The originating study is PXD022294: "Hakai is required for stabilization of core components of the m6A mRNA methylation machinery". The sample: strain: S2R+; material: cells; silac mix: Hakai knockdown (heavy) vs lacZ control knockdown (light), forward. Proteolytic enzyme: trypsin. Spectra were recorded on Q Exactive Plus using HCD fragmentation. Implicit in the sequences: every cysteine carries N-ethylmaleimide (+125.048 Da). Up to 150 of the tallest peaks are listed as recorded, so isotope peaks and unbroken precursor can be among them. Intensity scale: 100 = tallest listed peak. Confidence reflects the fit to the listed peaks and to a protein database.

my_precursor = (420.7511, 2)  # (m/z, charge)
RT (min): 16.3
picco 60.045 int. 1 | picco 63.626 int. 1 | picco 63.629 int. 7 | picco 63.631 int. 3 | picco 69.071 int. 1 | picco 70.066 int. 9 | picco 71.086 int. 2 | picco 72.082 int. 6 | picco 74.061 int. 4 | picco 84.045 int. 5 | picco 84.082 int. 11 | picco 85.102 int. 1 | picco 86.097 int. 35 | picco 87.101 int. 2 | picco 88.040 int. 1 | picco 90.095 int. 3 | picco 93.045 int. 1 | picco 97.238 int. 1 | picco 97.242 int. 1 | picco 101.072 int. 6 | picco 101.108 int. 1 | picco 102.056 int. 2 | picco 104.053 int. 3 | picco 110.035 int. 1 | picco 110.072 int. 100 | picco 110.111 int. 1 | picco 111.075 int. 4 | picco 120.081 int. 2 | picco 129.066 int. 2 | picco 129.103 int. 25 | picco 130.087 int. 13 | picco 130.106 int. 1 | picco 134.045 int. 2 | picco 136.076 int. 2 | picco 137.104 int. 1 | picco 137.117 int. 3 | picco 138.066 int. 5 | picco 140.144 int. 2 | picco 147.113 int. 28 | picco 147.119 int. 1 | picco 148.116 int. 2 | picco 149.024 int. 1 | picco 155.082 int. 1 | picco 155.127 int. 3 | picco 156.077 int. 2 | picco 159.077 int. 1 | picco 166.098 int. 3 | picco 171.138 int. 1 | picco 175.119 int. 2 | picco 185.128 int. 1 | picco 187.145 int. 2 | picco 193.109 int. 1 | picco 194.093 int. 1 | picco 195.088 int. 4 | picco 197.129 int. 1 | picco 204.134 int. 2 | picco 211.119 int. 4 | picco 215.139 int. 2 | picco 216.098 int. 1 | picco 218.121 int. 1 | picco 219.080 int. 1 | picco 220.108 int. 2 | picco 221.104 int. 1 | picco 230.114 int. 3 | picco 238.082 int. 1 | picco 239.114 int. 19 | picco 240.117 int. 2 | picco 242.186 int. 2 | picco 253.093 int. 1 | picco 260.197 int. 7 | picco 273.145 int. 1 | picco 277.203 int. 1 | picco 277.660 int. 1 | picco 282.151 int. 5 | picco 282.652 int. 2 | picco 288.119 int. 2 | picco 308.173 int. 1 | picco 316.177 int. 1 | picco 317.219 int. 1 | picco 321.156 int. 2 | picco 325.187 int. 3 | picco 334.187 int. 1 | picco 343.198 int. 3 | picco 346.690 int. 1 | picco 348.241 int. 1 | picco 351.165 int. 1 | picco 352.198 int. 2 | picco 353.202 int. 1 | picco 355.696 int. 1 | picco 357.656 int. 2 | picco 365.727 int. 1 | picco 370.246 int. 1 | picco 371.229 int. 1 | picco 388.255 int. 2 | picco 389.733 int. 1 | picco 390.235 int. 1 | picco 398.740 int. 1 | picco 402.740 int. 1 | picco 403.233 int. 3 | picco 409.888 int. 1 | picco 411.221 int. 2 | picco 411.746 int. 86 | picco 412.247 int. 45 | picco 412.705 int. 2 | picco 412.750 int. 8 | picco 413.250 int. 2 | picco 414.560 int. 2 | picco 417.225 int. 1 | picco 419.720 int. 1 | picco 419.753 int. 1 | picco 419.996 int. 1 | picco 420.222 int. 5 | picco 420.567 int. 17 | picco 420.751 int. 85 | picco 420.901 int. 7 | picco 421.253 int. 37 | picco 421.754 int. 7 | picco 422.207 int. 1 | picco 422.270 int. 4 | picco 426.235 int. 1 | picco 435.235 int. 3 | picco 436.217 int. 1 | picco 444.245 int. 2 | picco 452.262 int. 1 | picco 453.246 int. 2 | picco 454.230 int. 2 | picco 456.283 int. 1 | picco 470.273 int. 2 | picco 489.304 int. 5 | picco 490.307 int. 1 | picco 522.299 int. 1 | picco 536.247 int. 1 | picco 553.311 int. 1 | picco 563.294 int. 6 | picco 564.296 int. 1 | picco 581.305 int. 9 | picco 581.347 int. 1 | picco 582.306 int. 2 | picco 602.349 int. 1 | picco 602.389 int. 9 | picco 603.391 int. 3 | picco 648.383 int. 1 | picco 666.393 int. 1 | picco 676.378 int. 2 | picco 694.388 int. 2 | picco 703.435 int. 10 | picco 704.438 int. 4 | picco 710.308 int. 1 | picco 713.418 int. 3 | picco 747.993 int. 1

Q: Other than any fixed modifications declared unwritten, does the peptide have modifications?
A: The answer is no.

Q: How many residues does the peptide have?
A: Residue count: 7.

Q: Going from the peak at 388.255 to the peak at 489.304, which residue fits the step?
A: The peaks are 101.049 apart, matching threonine (T) with residue mass 101.048.

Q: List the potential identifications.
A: HTITQIK
Confidence: 0.99
Other candidates: nothing close

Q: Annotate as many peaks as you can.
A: 147.113 = y1+, 260.197 = y2+, 388.255 = y3+, 489.304 = y4+, 602.389 = y5+, 703.435 = y6+, 239.114 = b2+, 352.198 = b3+, 453.246 = b4+, 581.305 = b5+, 694.388 = b6+, 129.103 = y1-H2O+, 130.087 = y1-NH3+, 242.186 = y2-H2O+, 370.246 = y3-H2O+, 371.229 = y3-NH3+, 221.104 = b2-H2O+, 334.187 = b3-H2O+, 435.235 = b4-H2O+, 218.121 = b4-H2O++, 563.294 = b5-H2O+, 282.151 = b5-H2O++, 676.378 = b6-H2O+, 211.119 = a2+, 553.311 = a5+, 666.393 = a6+, 411.746 = precursor-H2O++, 420.751 = precursor++, 187.145 = TI-CO internal, 197.129 = TI-H2O internal, 215.139 = TI internal, 230.114 = TQ internal, 325.187 = ITQ-H2O internal, 343.198 = ITQ internal, 444.245 = TITQ internal, 456.283 = ITQI internal, 74.061 = immonium T, 84.045 = immonium Q-NH3, 84.082 = immonium K-NH3, 86.097 = immonium L/I, 101.072 = immonium Q, 101.108 = immonium K, 110.072 = immonium H, 87.101 = immonium L/I isotope, 111.075 = immonium H isotope, 130.106 = y1-H2O+ isotope, 148.116 = y1+ isotope, 240.117 = b2+ isotope, 282.652 = b5-H2O++ isotope, 412.247 = precursor-H2O++ isotope, 412.750 = precursor-H2O++ 2nd isotope, 413.250 = precursor-H2O++ 3rd isotope, 421.253 = precursor++ isotope, 421.754 = precursor++ 2nd isotope, 490.307 = y4+ isotope, 564.296 = b5-H2O+ isotope, 582.306 = b5+ isotope, 603.391 = y5+ isotope, 704.438 = y6+ isotope